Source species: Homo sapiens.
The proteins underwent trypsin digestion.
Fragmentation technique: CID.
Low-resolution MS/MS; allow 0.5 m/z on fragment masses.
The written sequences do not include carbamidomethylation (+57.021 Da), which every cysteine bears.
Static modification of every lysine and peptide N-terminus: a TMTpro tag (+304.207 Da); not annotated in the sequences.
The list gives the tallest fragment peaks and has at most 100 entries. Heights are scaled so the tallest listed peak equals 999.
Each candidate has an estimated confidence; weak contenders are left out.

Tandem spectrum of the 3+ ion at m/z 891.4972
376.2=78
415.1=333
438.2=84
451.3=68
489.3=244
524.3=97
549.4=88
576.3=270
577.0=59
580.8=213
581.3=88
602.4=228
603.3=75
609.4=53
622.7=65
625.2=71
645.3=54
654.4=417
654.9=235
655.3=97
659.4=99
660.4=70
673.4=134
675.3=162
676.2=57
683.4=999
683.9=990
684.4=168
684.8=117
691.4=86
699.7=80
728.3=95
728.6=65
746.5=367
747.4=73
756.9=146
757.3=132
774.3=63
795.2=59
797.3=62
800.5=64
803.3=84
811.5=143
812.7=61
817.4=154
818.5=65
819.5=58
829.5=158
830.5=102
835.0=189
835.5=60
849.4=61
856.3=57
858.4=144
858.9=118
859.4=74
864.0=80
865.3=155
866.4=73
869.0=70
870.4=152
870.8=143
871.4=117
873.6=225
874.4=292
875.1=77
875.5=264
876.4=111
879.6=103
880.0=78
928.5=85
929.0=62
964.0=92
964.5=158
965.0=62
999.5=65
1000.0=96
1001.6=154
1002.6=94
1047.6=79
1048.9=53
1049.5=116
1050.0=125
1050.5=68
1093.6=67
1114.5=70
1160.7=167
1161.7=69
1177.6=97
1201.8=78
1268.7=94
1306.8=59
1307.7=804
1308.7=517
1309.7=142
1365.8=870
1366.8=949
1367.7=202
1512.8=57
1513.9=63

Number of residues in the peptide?
Peptide length = 25 residues.

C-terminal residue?
That is arginine (R).

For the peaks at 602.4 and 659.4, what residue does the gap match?
Here the gap is 57.0, a match for glycine (G) with its residue mass of 57.0.

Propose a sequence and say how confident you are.
ALLGSM(ox)PGLM(ox)PPGLLAAAVSGLGSR
Est. probability: 99%
Also possible: none found

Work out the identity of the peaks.
576.3  y6
675.3  y7
817.4  y9
1001.6  y11
1114.5  y12
1268.7  y14
1365.8  y15
683.4  y15(2+)
1512.8  y16
756.9  y16(2+)
376.2  b1
602.4  b3
659.4  b4
1047.6  b8
1160.7  b9
1307.7  b10
654.4  b10(2+)
928.5  b16(2+)
1000.0  b18(2+)
1177.6  b22(2+)
800.5  y9-17
489.3  y5 or b2
746.5  y8 or b5
964.0  y20(2+) or b17(2+)
603.3  b3 13C
676.2  y7 13C
818.5  y9 13C
1002.6  y11 13C
1161.7  b9 13C
1308.7  b10 13C
1513.9  y16 13C

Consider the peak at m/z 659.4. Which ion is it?
Peak at m/z 659.4, assigned b4: the first 4 residues (ALLG), charge 1+.